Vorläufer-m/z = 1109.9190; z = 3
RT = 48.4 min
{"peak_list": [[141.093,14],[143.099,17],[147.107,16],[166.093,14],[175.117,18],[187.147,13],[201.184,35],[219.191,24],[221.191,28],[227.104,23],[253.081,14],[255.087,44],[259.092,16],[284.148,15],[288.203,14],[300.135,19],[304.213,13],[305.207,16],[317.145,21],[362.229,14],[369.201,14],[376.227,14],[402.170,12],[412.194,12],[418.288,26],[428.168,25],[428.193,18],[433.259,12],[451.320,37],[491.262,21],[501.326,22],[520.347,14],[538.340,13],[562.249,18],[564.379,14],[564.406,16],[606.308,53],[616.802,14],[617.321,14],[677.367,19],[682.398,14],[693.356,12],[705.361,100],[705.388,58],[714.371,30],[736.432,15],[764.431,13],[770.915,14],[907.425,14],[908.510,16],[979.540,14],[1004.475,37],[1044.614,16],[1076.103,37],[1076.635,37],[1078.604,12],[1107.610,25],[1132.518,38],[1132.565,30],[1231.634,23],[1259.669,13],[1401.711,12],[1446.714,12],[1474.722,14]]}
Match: [+304.2054]-ADDVPSDQVLTLAIPETSFLQTGSSK[+304.2054] (90%)
Modified residues: an iTRAQ 8-plex tag on the N-terminus and an iTRAQ 8-plex tag on K26
Precursor error: -10.7 ppm
Bonds covered: 8 of 25
Stretches of unproven order: A1-D3, P5-D7, L10-T22, G23-S24
Labelled peaks: 305.207 (whole tag) | 451.320 (y1) | 520.347 (y2-H2O) | 538.340 (y2) | 562.249 (PETSF internal) | 606.308 (b3) | 677.367 (a4) | 682.398 (y4) | 705.361 (b4) | 1004.475 (b7) | 1132.518 (b8) | 1231.634 (b9)

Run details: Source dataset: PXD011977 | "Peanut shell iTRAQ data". The sample originates from Arachis hypogaea. Conditions of this sample: run type: fraction series; material: shell; extract: high-pH reversed-phase peptide fraction; itraq channels: mixed treatment conditions. Protease: trypsin. Instrument: TripleTOF 5600.